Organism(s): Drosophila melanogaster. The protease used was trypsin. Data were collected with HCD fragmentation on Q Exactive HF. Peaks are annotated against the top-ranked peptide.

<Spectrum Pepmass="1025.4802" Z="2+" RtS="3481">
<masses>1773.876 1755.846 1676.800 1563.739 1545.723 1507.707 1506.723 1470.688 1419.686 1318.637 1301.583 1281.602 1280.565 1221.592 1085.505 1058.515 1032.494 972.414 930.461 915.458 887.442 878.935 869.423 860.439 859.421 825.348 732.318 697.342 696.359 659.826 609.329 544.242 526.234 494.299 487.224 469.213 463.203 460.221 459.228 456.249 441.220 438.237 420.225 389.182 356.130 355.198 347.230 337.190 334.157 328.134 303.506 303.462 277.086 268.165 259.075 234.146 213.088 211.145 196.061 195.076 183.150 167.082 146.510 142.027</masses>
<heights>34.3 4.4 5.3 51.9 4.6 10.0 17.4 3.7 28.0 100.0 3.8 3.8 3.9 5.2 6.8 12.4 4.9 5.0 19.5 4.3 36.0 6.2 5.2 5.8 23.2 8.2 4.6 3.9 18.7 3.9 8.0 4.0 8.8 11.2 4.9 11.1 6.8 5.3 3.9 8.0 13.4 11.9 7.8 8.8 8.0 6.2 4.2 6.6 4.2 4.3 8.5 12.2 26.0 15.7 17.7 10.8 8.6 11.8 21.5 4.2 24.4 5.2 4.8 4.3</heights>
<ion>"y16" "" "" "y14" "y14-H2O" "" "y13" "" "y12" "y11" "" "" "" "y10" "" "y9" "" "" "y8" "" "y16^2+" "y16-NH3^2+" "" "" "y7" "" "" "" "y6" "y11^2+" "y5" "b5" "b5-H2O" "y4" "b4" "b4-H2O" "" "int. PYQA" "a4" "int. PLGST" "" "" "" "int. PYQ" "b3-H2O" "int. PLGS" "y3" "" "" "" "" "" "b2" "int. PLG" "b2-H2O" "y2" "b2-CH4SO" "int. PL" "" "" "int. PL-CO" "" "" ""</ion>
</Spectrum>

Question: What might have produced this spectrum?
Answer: EM[Oxidation]PLGSTPYQAYSDFLSK (confidence 0.99)

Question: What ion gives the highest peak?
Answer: For m/z 1318.637, the assignment is y11: the last 11 residues (PYQAYSDFLSK), charge 1+.

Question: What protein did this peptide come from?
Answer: Small ribosomal subunit protein uS5 (RpS2, P31009), residues 241 to 258.

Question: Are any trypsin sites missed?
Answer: None were missed.